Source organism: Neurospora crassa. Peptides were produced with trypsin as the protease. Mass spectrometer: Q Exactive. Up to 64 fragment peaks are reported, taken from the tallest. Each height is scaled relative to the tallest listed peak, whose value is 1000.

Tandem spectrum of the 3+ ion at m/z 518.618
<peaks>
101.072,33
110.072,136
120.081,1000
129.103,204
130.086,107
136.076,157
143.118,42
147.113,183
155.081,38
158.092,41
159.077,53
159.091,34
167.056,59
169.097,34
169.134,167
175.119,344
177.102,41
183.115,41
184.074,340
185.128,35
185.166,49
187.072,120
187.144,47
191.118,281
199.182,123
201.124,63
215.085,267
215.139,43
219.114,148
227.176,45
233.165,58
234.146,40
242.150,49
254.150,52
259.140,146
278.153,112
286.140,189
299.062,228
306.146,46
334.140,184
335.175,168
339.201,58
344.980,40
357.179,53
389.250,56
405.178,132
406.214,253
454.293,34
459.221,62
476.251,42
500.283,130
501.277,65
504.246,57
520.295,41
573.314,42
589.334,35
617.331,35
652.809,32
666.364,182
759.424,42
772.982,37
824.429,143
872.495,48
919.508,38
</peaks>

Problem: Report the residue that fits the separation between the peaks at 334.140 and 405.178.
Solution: Subtraction gives 71.038, which matches the residue mass of alanine (A) (71.037).

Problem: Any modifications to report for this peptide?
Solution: Nope.

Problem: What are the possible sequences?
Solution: AFDAVLLSAFLAGMK
Reliability: 99%
Runners-up: none

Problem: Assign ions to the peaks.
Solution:
m/z 120.08: immonium F
m/z 129.10: y1-18
m/z 130.09: y1-17
m/z 147.11: y1
m/z 159.08: internal SA
m/z 183.12: internal LS-18
m/z 185.13: internal LA
m/z 187.07: internal DA
m/z 191.12: a2
m/z 199.18: internal LL-28
m/z 201.12: internal LS
m/z 219.11: b2
m/z 227.18: internal LL
m/z 242.15: internal LAG
m/z 278.15: y2
m/z 286.14: internal DAV
m/z 306.15: a3
m/z 334.14: b3
m/z 335.18: y3
m/z 405.18: b4
m/z 406.21: y4
m/z 476.25: a5
m/z 504.25: b5
m/z 589.33: a6
m/z 617.33: b6
m/z 666.36: y6
m/z 824.43: y8
m/z 919.51: y9-18

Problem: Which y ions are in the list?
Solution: y1, y2, y3, y4, y6 and y8.

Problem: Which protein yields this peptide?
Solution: DUF1748-domain-containing protein (NCU06076, V5IMF7), residues 87 to 101.

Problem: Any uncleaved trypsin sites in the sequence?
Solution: The peptide contains none.

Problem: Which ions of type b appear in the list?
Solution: b2, b3, b4, b5 and b6.